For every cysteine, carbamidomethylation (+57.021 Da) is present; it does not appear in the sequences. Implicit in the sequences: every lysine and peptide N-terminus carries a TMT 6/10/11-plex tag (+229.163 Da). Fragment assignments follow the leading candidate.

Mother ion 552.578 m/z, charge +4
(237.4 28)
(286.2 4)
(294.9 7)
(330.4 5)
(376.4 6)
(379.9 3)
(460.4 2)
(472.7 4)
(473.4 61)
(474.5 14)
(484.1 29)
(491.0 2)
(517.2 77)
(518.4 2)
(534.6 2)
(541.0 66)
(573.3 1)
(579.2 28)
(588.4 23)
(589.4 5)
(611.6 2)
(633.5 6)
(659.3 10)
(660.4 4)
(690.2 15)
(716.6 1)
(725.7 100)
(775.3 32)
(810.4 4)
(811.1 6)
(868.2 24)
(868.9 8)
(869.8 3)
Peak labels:
376.4 y1
473.4 y2
237.4 y2 2+
588.4 y3
659.3 y4
330.4 y4 2+
379.9 y5 2+
633.5 b7 2+
690.2 b8 2+
725.7 b9 2+
775.3 b10 2+
810.4 b11 2+
868.2 b12 2+
474.5 y2 13C
589.4 y3 13C
660.4 y4 13C
Sequence: KYELTGDLAVADPK
Conf.: 99%
Molecular formula: C92[13C]12H170N19[15N]3O29
Backbone bonds with an ion: 7 of 13
From protein: Nucleolar protein 58 (PAPYR_4660, A0ABQ8URK7)
Protein's organism: Paratrimastix pyriformis

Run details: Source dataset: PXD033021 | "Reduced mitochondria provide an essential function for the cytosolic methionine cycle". The sample analysed here came from Paratrimastix pyriformis. Conditions of this sample: material: cells; tmt channels: differential centrifugation subcellular fractions (LOPIT). The peptides result from digestion with trypsin. Spectra were acquired by CID fragmentation; the instrument was Orbitrap Fusion. MS2 resolution: low (0.5 m/z tolerance).